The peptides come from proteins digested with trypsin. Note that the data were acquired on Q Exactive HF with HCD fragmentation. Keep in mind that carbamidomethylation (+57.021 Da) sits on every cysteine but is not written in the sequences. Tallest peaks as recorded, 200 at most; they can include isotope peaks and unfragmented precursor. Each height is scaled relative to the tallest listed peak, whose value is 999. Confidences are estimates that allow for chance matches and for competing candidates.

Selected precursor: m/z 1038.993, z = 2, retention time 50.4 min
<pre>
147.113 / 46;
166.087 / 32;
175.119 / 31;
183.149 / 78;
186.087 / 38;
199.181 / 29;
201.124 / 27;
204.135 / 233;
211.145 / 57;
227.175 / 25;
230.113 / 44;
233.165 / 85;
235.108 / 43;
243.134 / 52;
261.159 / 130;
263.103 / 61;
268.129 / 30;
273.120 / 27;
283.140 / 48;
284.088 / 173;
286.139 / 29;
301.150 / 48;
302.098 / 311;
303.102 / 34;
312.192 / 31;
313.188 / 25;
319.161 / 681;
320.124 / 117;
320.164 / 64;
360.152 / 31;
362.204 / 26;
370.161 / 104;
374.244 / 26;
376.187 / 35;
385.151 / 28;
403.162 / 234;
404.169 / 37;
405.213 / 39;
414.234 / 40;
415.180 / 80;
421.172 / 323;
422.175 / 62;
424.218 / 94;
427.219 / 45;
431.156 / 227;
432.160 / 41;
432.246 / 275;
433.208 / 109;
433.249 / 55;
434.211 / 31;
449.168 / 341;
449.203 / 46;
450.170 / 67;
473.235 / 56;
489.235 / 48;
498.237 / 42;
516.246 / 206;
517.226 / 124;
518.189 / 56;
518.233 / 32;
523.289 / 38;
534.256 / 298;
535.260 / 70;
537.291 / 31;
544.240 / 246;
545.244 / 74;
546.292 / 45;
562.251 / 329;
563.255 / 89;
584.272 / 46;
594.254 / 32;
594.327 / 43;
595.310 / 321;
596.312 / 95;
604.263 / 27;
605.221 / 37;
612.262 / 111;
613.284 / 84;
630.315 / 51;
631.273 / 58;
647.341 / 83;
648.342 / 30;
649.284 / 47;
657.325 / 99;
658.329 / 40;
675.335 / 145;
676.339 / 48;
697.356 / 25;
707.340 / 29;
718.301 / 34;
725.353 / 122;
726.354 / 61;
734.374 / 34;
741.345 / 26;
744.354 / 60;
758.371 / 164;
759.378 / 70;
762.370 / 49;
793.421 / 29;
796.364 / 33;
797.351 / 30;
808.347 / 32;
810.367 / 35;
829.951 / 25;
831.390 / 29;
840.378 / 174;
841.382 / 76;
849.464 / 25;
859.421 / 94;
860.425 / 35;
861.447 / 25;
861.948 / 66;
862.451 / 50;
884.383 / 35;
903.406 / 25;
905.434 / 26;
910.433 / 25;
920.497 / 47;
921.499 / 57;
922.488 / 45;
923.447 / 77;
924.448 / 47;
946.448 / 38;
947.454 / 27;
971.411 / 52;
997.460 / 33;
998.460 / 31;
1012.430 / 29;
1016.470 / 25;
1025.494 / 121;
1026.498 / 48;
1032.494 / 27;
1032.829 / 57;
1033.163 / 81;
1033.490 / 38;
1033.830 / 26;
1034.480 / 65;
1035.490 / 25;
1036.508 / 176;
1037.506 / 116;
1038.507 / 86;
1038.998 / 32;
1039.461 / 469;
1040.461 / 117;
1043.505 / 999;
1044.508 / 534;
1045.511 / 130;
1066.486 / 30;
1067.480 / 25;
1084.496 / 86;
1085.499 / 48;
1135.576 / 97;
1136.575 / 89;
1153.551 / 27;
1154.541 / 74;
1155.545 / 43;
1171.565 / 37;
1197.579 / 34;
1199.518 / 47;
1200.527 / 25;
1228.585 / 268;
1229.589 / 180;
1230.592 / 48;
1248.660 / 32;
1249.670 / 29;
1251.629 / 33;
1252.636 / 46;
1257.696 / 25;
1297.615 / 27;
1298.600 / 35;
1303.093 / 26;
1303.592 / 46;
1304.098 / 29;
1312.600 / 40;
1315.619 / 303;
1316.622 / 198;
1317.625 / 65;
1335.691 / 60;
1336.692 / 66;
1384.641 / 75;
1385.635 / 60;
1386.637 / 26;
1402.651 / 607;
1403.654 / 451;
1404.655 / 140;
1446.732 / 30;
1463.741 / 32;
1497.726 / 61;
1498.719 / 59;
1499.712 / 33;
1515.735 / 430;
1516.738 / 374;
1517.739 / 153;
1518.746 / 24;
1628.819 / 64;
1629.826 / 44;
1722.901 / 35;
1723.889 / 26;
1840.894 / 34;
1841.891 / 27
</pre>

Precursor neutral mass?
Neutral mass = 2 × (m/z − 1.00728) = 2075.971 Da.

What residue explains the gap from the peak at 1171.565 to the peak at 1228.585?
The spacing comes out at 57.020. That corresponds to glycine (G), residue mass 57.021.

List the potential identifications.
EGDFILSSGQPSTYYIN(deam)GK
Estimated confidence: 0.99
Alternatives: none

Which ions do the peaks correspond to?
147.113: y1, 186.087: internal GQ, 199.181: internal IL-CO, 201.124: internal LS, 204.135: y2, 227.175: internal IL, 233.165: internal FI-CO, 235.108: internal DF-CO, 261.159: internal FI, 263.103: internal DF, 268.129: internal PST-H2O, 273.120: internal SGQ, 283.140: internal GQP, 284.088: b3-H2O, 286.139: internal PST, 301.150: y3-H2O, 302.098: b3, 303.102: b3 M+1, 319.161: y3, 320.124: internal GDF, 320.164: y3 M+1, 360.152: internal SSGQ, 374.244: internal FIL, 376.187: internal DFI, 414.234: y4-H2O, 421.172: a4, 422.175: a4 M+1, 431.156: b4-H2O, 432.160: b4-H2O M+1, 432.246: y4, 433.208: internal GDFI, 433.249: y4 M+1, 434.211: internal GDFI M+1, 449.168: b4, 449.203: internal PSTY, 450.170: b4 M+1, 534.256: a5, 535.260: a5 M+1, 544.240: b5-H2O, 545.244: b5-H2O M+1, 562.251: b5, 563.255: b5 M+1, 595.310: y5, 596.312: y5 M+1, 647.341: a6, 648.342: a6 M+1, 657.325: b6-H2O, 658.329: b6-H2O M+1, 675.335: b6, 676.339: b6 M+1, 725.353: internal PSTYYI, 726.354: internal PSTYYI M+1, 734.374: a7, 741.345: y6-NH3, 744.354: b7-H2O, 758.371: y6, 759.378: y6 M+1, 762.370: b7, 831.390: b8-H2O, 859.421: y7, 860.425: y7 M+1, 946.448: y8, 947.454: y8 M+1, 1016.470: b10-H2O, 1025.494: y9-H2O, 1026.498: y9-H2O M+1, 1034.480: b10, 1035.490: b10 M+1, 1038.998: precursor++, 1043.505: y9, 1044.508: y9 M+1, 1045.511: y9 M+2, 1153.551: y10-H2O, 1154.541: y10-NH3, 1155.545: y10-NH3 M+1, 1171.565: y10, 1228.585: y11, 1229.589: y11 M+1, 1230.592: y11 M+2, 1297.615: y12-H2O, 1298.600: y12-NH3, 1315.619: y12, 1316.622: y12 M+1, 1317.625: y12 M+2, 1384.641: y13-H2O, 1385.635: y13-H2O M+1, 1386.637: y13-H2O M+2, 1402.651: y13, 1403.654: y13 M+1, 1404.655: y13 M+2, 1497.726: y14-H2O, 1498.719: y14-H2O M+1, 1499.712: y14-H2O M+2, 1515.735: y14, 1516.738: y14 M+1, 1517.739: y14 M+2, 1518.746: y14 M+3, 1628.819: y15, 1629.826: y15 M+1